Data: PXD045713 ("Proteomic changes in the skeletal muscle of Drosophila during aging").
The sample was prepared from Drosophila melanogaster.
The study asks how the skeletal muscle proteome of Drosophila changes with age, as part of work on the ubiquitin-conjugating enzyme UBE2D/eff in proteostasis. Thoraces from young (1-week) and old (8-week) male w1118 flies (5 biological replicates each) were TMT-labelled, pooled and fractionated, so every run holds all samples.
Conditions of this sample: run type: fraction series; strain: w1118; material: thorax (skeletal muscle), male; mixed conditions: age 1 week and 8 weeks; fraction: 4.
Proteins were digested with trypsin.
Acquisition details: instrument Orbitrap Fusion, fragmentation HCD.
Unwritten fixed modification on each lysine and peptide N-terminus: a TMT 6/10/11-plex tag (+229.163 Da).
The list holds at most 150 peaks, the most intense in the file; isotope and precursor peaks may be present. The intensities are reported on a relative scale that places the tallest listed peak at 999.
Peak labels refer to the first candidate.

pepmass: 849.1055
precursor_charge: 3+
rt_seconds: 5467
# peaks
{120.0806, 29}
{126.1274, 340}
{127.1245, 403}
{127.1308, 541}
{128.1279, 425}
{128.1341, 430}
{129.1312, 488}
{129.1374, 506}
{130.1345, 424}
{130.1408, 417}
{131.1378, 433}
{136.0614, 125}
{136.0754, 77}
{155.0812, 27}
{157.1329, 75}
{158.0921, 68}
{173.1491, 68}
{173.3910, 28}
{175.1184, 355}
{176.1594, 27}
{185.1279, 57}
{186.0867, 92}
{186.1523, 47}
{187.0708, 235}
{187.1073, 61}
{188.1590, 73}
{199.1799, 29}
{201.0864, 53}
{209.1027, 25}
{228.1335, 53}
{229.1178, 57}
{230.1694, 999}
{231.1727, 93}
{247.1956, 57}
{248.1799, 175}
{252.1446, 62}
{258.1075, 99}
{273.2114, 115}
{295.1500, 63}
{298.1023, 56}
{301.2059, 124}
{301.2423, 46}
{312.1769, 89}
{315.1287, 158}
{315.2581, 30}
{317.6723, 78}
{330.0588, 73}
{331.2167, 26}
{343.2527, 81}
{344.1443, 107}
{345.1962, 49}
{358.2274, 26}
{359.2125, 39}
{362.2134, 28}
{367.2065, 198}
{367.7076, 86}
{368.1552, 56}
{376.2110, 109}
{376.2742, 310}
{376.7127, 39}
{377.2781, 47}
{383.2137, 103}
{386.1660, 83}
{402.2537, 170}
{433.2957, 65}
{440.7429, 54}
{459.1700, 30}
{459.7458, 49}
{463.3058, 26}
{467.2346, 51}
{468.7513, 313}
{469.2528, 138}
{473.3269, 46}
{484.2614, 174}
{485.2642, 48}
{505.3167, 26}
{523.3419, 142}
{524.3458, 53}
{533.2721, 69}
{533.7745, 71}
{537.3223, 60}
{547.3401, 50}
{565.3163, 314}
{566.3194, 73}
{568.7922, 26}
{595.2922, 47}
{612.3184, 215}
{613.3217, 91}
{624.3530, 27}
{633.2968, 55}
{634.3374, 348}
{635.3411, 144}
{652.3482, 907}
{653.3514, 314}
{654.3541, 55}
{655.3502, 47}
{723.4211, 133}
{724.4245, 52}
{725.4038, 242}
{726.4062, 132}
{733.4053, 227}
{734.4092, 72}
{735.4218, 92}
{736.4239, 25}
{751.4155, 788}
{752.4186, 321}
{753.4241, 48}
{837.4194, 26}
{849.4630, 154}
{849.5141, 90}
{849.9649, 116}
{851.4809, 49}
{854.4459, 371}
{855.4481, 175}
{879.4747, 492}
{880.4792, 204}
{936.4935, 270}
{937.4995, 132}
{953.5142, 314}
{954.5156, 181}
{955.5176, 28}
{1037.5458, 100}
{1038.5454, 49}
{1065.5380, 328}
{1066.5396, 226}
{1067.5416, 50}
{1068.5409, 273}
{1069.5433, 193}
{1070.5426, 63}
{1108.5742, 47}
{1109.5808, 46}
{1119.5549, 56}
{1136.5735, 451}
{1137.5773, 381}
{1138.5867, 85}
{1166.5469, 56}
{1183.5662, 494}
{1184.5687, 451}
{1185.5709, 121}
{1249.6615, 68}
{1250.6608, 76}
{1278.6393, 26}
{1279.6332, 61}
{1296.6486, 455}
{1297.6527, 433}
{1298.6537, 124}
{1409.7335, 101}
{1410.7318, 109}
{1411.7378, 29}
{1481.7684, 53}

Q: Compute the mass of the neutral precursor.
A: Applying (m/z − 1.00728) × 3 yields 2544.295 Da.

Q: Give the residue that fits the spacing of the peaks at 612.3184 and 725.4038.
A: gap=113.0854; residue=leucine or isoleucine (L/I); residue mass=113.0841

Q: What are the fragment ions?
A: {"230.1694": "whole tag", "652.3482": "b4", "751.4155": "b5", "127.1308": "tag reporter", "129.1374": "tag reporter", "1183.5662": "y10", "879.4747": "b6", "129.1312": "tag reporter", "1296.6486": "y11", "1136.5735": "b9", "1184.5687": "y10 iso1", "131.1378": "tag reporter", "1297.6527": "y11 iso1", "128.1341": "tag reporter", "128.1279": "tag reporter", "130.1345": "tag reporter", "130.1408": "tag reporter", "127.1245": "tag reporter", "1137.5773": "b9 iso1", "854.4459": "y7", "175.1184": "y1", "634.3374": "b4-H2O", "126.1274": "tag reporter", "1065.5380": "b8", "752.4186": "b5 iso1", "653.3514": "b4 iso1", "953.5142": "y8", "565.3163": "b3", "468.7513": "y8-NH3²⁺", "1068.5409": "y9", "936.4935": "b7", "725.4038": "y6", "187.0708": "int(GE)", "733.4053": "b5-H2O", "1066.5396": "b8 iso1", "612.3184": "y5", "880.4792": "b6 iso1", "1069.5433": "y9 iso1", "954.5156": "y8 iso1", "855.4481": "y7 iso1", "484.2614": "y4", "402.2537": "b2", "315.1287": "int(QGE)", "635.3411": "b4-H2O iso1", "469.2528": "y8-NH3²⁺ iso1", "723.4211": "a5", "726.4062": "y6 iso1", "937.4995": "b7 iso1", "1298.6537": "y11 iso2", "301.2059": "b1", "1185.5709": "y10 iso2", "273.2114": "a1", "1410.7318": "y12 iso1", "344.1443": "int(LDD)", "383.2137": "y3", "1409.7335": "y12", "1037.5458": "a8", "258.1075": "int(GEA)", "231.1727": "whole tag iso1", "186.0867": "int(QG)", "613.3217": "y5 iso1", "312.1769": "y2", "1138.5867": "b9 iso2", "386.1660": "int(QGEA)", "136.0754": "imm. Y", "1250.6608": "b10 iso1", "157.1329": "int(AI-CO)", "566.3194": "b3 iso1", "734.4092": "b5-H2O iso1", "1249.6615": "b10", "158.0921": "y1-NH3", "1070.5426": "y9 iso2", "295.1500": "y2-NH3", "1279.6332": "y11-NH3", "187.1073": "int(SV)", "537.3223": "a3", "229.1178": "int(LD)", "185.1279": "int(AI)", "1119.5549": "b9-NH3", "1166.5469": "y10-NH3", "654.3541": "b4 iso2", "228.1335": "int(VQ)", "201.0864": "int(EA)", "724.4245": "a5 iso1", "467.2346": "y4-NH3", "1067.5416": "b8 iso2", "851.4809": "a6", "1038.5454": "a8 iso1", "753.4241": "b5 iso2", "485.2642": "y4 iso1", "595.2922": "y5-NH3", "1108.5742": "a9", "1109.5808": "a9 iso1", "459.1700": "int(DDVE)", "1411.7378": "y12 iso2", "955.5176": "y8 iso2", "624.3530": "a4", "837.4194": "y7-NH3", "1278.6393": "y11-H2O", "209.1027": "int(AH)"}

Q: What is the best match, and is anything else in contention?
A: ATYSVQGEAILDDVELQTAHR
ID confidence: 99%